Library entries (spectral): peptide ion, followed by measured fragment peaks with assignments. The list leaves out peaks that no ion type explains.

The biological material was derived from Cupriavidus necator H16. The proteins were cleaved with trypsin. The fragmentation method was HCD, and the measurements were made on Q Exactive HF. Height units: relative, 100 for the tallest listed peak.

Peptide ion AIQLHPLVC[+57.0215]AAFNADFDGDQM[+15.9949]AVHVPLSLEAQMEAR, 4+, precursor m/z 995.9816
303.112	7	int. C[+57.0215]AA
313.187	9	b3
333.155	7	int. AFN
448.183	7	int. FNAD
516.786	12	b9^2
552.305	21	b10^2
563.330	19	b5
587.824	15	b11^2
705.334	11	y6
753.898	16	b14^2
773.467	7	b7
834.379	11	y7
872.535	26	b8
963.484	11	y17^2
1017.510	8	y19-CH4SO^2
1032.568	13	b9
1034.493	13	y9
1049.507	30	y19^2
1075.019	7	y20-CH4SO^2
1103.603	27	b10
1107.020	30	y20^2
1148.556	11	y21-CH4SO^2
1174.641	68	b11
1180.555	29	y21^2
1206.068	12	y22-CH4SO^2
1229.560	8	y22-NH3^2
1238.068	37	y22^2
1241.593	7	y23-CH4SO^2
1244.631	100	y11
1273.586	20	y23^2
1298.606	8	y24-CH4SO^2
1321.719	17	b12
1330.609	17	y24^2
1343.699	15	y12
1404.145	8	y25^2
1435.749	7	b13
1480.762	23	y13
Probability: 99%

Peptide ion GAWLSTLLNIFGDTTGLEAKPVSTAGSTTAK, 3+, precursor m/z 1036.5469
228.134	6	int. LN
272.175	7	int. WL-CO
284.160	6	int. PVS
300.171	4	int. WL
315.145	66	b3
319.198	4	y3
341.218	5	int. LLN
400.234	9	a4
428.229	18	b4
515.261	8	b5
564.300	7	y6
598.298	10	b6-H2O
616.308	7	b6
635.337	5	y7
701.398	5	a7
711.382	17	b7-H2O
729.393	11	b7
736.385	5	y8
759.412	5	y16^2
809.935	4	y17^2
823.416	12	y9
824.466	4	b8-H2O
842.479	6	b8
860.460	11	y18^2
917.975	8	y19^2
946.484	37	y20^2
1019.537	77	y11
1020.018	70	y21^2
1020.525	100	y21^2 isotope
1069.606	9	b10
1076.560	28	y22^2
1125.073	8	y23-NH3^2
1133.582	67	y23^2
1147.632	15	y12
1181.620	8	y24-NH3^2
1190.124	74	y24^2
1218.669	19	y13
1246.667	24	y25^2
1288.685	4	y26-NH3^2
1297.191	24	y26^2
1331.707	6	y27-H2O^2
1340.706	51	y27^2
1347.712	16	y14
1397.250	10	y28^2
1460.793	4	y15
1517.818	13	y16
1618.868	7	y17
1719.914	8	y18
1891.965	11	y20
2039.032	9	y21
Probability: 99%